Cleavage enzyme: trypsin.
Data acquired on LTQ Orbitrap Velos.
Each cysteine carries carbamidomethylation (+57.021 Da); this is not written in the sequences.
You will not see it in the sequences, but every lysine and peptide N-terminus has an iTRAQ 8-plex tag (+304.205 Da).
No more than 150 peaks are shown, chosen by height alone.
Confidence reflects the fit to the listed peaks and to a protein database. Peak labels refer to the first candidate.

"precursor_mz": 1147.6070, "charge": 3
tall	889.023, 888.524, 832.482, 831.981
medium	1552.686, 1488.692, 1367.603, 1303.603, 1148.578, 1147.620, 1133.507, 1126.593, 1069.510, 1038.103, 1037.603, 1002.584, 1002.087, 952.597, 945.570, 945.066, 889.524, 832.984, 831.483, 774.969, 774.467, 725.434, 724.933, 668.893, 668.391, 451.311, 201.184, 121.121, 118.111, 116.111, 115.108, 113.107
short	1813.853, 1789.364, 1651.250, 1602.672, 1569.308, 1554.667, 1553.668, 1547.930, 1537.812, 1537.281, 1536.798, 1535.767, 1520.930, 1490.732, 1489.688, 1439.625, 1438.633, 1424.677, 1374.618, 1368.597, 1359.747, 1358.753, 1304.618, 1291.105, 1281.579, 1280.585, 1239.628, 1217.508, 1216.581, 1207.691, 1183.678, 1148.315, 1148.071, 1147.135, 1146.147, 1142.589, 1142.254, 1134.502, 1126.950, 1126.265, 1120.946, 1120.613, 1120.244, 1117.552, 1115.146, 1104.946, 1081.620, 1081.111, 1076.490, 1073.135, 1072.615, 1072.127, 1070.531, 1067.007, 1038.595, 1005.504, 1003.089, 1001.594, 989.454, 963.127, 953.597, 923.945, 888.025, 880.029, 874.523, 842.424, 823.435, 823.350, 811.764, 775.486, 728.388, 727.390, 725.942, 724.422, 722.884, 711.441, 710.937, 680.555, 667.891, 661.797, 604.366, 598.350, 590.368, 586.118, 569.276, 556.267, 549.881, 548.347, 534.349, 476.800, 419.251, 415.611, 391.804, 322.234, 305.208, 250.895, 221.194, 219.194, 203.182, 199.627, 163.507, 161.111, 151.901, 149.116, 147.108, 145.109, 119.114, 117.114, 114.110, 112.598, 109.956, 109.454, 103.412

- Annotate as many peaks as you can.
  m/z 113.107: tag reporter
m/z 114.110: tag reporter
m/z 115.108: tag reporter
m/z 116.111: tag reporter
m/z 117.114: tag reporter
m/z 118.111: tag reporter
m/z 119.114: tag reporter
m/z 121.121: tag reporter
m/z 419.251: b1
m/z 451.311: y1
m/z 476.800: b3²⁺
m/z 534.349: y2-CH4SO
m/z 598.350: y2
m/z 604.366: b6²⁺
m/z 668.391: b7²⁺
m/z 668.893: b7²⁺ M+1
m/z 724.933: b8²⁺
m/z 725.434: b8²⁺ M+1
m/z 725.942: b8²⁺ M+2
m/z 727.390: y3
m/z 728.388: y3 M+1
m/z 774.467: b9²⁺
m/z 774.969: b9²⁺ M+1
m/z 831.981: b10²⁺
m/z 832.482: b10²⁺ M+1
m/z 832.984: b10²⁺ M+2
m/z 842.424: y4
m/z 888.524: b11²⁺
m/z 889.023: b11²⁺ M+1
m/z 889.524: b11²⁺ M+2
m/z 945.066: b12²⁺
m/z 945.570: b12²⁺ M+1
m/z 952.597: b3
m/z 953.597: b3 M+1
m/z 989.454: y5
m/z 1002.087: b13²⁺
m/z 1002.584: b13²⁺ M+1
m/z 1003.089: b13²⁺ M+2
m/z 1037.603: b14²⁺
m/z 1038.103: b14²⁺ M+1
m/z 1069.510: y7-CH4SO
m/z 1072.615: b15-NH3²⁺
m/z 1076.490: y6
m/z 1081.111: b15²⁺
m/z 1081.620: b15²⁺ M+1
m/z 1117.552: y17²⁺
m/z 1126.265: prec-CH4SO³⁺
m/z 1126.593: prec-CH4SO³⁺ M+1
m/z 1133.507: y7
m/z 1134.502: y7 M+1
m/z 1216.581: y8-CH4SO
m/z 1280.585: y8
m/z 1281.579: y8 M+1
m/z 1303.603: y9-CH4SO
m/z 1367.603: y9
m/z 1368.597: y9 M+1
m/z 1438.633: y10
m/z 1439.625: y10 M+1
m/z 1488.692: y11-CH4SO
m/z 1489.688: y11-CH4SO M+1
m/z 1547.930: b9
m/z 1552.686: y11

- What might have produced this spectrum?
  NTKPSAQLVDLINASFGSM[Oxidation]DEM[Oxidation]K (0.99)

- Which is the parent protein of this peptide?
  Superoxide dismutase (PTTT1_LOCUS13902, A0A8J9S3M0), residues 89 to 111.

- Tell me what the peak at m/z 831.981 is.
  At m/z 831.981 the ion is b10²⁺, which denotes the first 10 residues (NTKPSAQLVD), charge 2+.